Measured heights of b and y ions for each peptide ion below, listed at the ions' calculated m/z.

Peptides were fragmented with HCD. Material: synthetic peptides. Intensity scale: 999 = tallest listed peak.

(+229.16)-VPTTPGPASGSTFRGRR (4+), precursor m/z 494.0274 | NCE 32
```text
175.12 -> 210 = y1
329.24 -> 539 = b1
331.22 -> 30 = y2
397.88 -> 659 = y11+++
416.89 -> 60 = y12+++
426.29 -> 10 = b2
449.24 -> 929 = y13+++
468.76 -> 90 = y8++
482.92 -> 40 = y14+++
512.28 -> 340 = y9++
527.34 -> 350 = b3
596.32 -> 719 = y11++
624.83 -> 999 = y12++
628.39 -> 709 = b4
673.36 -> 739 = y13++
723.88 -> 20 = y14++
782.46 -> 90 = b6
```

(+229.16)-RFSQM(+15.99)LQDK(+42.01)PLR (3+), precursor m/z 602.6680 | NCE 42
```text
175.12 -> 609 = y1
193.13 -> 10 = y3++
193.64 -> 110 = b1++
267.17 -> 30 = b2++
278.18 -> 10 = y4++
288.20 -> 30 = y2
310.69 -> 80 = b3++
374.72 -> 250 = b4++
385.26 -> 380 = y3
386.27 -> 90 = b1
399.73 -> 20 = y6++
448.24 -> 80 = b5++
533.34 -> 10 = b2
555.36 -> 999 = y4
568.81 -> 20 = b7++
620.37 -> 130 = b3
626.32 -> 100 = b8++
670.39 -> 260 = y5
711.37 -> 20 = b9++
748.43 -> 100 = b4
798.45 -> 280 = y6
911.53 -> 120 = y7
```

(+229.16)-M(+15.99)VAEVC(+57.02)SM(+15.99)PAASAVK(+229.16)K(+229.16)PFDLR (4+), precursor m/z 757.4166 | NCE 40
```text
175.12 -> 150 = y1
288.20 -> 999 = y2
377.21 -> 70 = b1
403.23 -> 10 = y3
476.27 -> 130 = b2
547.31 -> 150 = b3
620.05 -> 110 = y13+++
647.35 -> 90 = y5
676.35 -> 589 = b4
681.44 -> 20 = y7++
730.97 -> 20 = y8++
766.49 -> 40 = y9++
775.42 -> 240 = b5
810.01 -> 80 = y10++
845.52 -> 120 = y11++
881.04 -> 80 = y12++
929.57 -> 480 = y13++
935.45 -> 50 = b6
1022.48 -> 40 = b7
1169.52 -> 10 = b8
1361.87 -> 10 = y7
1460.94 -> 10 = y8
1531.97 -> 10 = y9
```

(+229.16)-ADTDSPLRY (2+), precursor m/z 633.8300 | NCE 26
```text
182.08 -> 20 = y1
301.21 -> 30 = b1
338.18 -> 10 = y2
416.23 -> 210 = b2
517.28 -> 20 = b3
543.29 -> 210 = b8++
548.32 -> 40 = y4
632.31 -> 999 = b4
635.35 -> 879 = y5
719.34 -> 160 = b5
750.38 -> 10 = y6
851.43 -> 130 = y7
929.48 -> 50 = b7
966.45 -> 30 = y8
```

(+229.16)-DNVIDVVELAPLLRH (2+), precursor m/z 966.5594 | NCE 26
```text
156.08 -> 125 = y1
312.18 -> 42 = y2
345.20 -> 500 = b1
459.24 -> 208 = b2
558.31 -> 375 = b3
635.40 -> 416 = y5
671.39 -> 333 = b4
706.44 -> 208 = y6
786.42 -> 999 = b5
819.52 -> 208 = y7
885.49 -> 250 = b6
889.02 -> 125 = b14++
948.56 -> 250 = y8
984.56 -> 166 = b7
1047.63 -> 208 = y9
1113.60 -> 166 = b8
1146.70 -> 416 = y10
1226.68 -> 83 = b9
1261.73 -> 166 = y11
1297.72 -> 166 = b10
1374.81 -> 83 = y12
```

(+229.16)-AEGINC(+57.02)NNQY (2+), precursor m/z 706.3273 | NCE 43
```text
182.08 -> 70 = y1
301.21 -> 210 = b1
310.14 -> 10 = y2
430.25 -> 330 = b2
487.27 -> 999 = b3
600.36 -> 549 = b4
714.40 -> 420 = b5
874.43 -> 70 = b6
988.47 -> 50 = b7
1102.51 -> 20 = b8
```

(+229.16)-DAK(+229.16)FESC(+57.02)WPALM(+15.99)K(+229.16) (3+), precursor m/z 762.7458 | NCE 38
```text
262.16 -> 13 = y2++
318.70 -> 54 = y3++
345.20 -> 932 = b1
376.28 -> 999 = y1
387.25 -> 189 = b3++
402.75 -> 108 = y5++
416.23 -> 257 = b2
460.78 -> 175 = b4++
523.31 -> 162 = y2
525.31 -> 810 = b5++
568.82 -> 513 = b6++
636.40 -> 81 = y3
648.84 -> 999 = b7++
707.43 -> 81 = y4
741.88 -> 351 = b8++
773.49 -> 175 = b3
790.40 -> 40 = b9++
804.49 -> 162 = y5
825.92 -> 162 = b10++
882.46 -> 27 = b11++
920.56 -> 81 = b4
1049.60 -> 135 = b5
1136.64 -> 95 = b6
1296.67 -> 81 = b7
```

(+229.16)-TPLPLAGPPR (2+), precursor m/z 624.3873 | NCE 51
```text
175.12 -> 424 = y1
272.17 -> 131 = y2
331.22 -> 717 = b1
369.22 -> 192 = y3
426.25 -> 242 = y4
428.27 -> 30 = b2
541.35 -> 999 = b3
610.37 -> 91 = y6
707.42 -> 202 = y7
751.49 -> 121 = b5
820.50 -> 30 = y8
822.53 -> 40 = b6
879.55 -> 30 = b7
917.56 -> 111 = y9
```

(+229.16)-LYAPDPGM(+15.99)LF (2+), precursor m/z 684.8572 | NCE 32
```text
166.09 -> 40 = y1
279.17 -> 90 = y2
343.25 -> 60 = b1
426.21 -> 10 = y3
506.32 -> 100 = b2
577.35 -> 290 = b3
580.28 -> 120 = y5
789.43 -> 999 = b5
792.36 -> 10 = y7
886.49 -> 10 = b6
943.51 -> 260 = b7
1090.54 -> 160 = b8
```

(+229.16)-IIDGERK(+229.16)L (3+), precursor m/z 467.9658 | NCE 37
```text
132.10 -> 40 = y1
245.18 -> 20 = y2++
323.23 -> 90 = y3++
343.25 -> 180 = b1
416.27 -> 999 = y5++
456.34 -> 110 = b2
457.27 -> 40 = b6++
473.78 -> 30 = y6++
489.36 -> 150 = y2
530.32 -> 100 = y7++
571.37 -> 490 = b3
628.39 -> 90 = b4
635.90 -> 10 = b7++
757.43 -> 70 = b5
1059.64 -> 20 = y7
```

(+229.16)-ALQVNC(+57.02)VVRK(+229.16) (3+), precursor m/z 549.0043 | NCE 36
```text
301.21 -> 447 = b1
365.76 -> 105 = y4++
376.28 -> 999 = y1
414.29 -> 447 = b2
445.78 -> 53 = y5++
542.35 -> 841 = b3
552.33 -> 184 = y7++
616.36 -> 289 = y8++
635.37 -> 184 = b9++
641.42 -> 447 = b4
672.90 -> 631 = y9++
755.46 -> 447 = b5
915.49 -> 184 = b6
1004.59 -> 131 = y6
1014.56 -> 131 = b7
1103.66 -> 131 = y7
1113.63 -> 131 = b8
```

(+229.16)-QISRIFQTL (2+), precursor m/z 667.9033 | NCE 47
```text
132.10 -> 190 = y1
233.15 -> 100 = y2
357.73 -> 290 = b4++
358.23 -> 999 = b1
361.21 -> 20 = y3
414.27 -> 30 = b5++
471.31 -> 549 = b2
487.80 -> 40 = b6++
551.83 -> 20 = b7++
558.34 -> 240 = b3
602.36 -> 10 = b8++
714.45 -> 20 = b4
777.46 -> 20 = y6
864.49 -> 60 = y7
974.60 -> 20 = b6
977.58 -> 40 = y8
```

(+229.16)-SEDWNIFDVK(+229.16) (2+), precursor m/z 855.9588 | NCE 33
```text
317.20 -> 110 = b1
376.28 -> 400 = y1
446.24 -> 150 = b2
475.34 -> 999 = y2
561.27 -> 799 = b3
590.37 -> 200 = y3
737.44 -> 270 = y4
747.35 -> 110 = b4
850.52 -> 120 = y5
861.39 -> 330 = b5
964.57 -> 100 = y6
974.48 -> 210 = b6
1121.55 -> 90 = b7
1150.65 -> 290 = y7
1236.57 -> 420 = b8
1265.67 -> 50 = y8
1335.64 -> 60 = b9
1394.72 -> 30 = y9
```